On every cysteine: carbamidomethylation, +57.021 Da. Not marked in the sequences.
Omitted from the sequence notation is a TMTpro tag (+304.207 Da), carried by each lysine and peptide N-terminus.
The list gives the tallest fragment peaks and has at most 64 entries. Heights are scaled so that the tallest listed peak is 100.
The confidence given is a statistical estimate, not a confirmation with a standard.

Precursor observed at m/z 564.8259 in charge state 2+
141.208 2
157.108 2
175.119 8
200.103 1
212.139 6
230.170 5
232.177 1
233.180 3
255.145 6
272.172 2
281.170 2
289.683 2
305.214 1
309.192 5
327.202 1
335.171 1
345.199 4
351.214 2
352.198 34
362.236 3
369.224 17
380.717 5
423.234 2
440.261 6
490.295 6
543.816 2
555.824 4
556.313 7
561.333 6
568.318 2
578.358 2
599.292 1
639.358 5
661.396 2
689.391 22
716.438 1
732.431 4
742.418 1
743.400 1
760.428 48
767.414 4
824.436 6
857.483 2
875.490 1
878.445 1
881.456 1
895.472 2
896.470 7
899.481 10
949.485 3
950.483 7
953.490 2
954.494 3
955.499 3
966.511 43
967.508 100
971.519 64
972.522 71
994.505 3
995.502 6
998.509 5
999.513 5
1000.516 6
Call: GQAQAPPR - 0.99
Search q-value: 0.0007; Neutral mass: 1127.637 Da; Order not shown by the fragments: none
Ion assignments: 157.108 y1-H2O; 175.119 y1; 255.145 y2-NH3; 272.172 y2; 305.214 tag ion; 351.214 y3-H2O; 352.198 y3-NH3; 362.236 b1; 369.224 y3; 423.234 y4-NH3; 440.261 y4; 490.295 b2; 555.824 precursor-H2O(2+); 556.313 precursor-NH3(2+); 561.333 b3; 568.318 y5; 639.358 y6; 661.396 a4; 689.391 b4; 732.431 a5; 742.418 b5-H2O; 743.400 b5-NH3; 760.428 b5; 767.414 y7; 857.483 b6

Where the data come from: The sample is from Mus musculus. Proteins were cut into peptides with trypsin. Note that fragmentation was by HCD.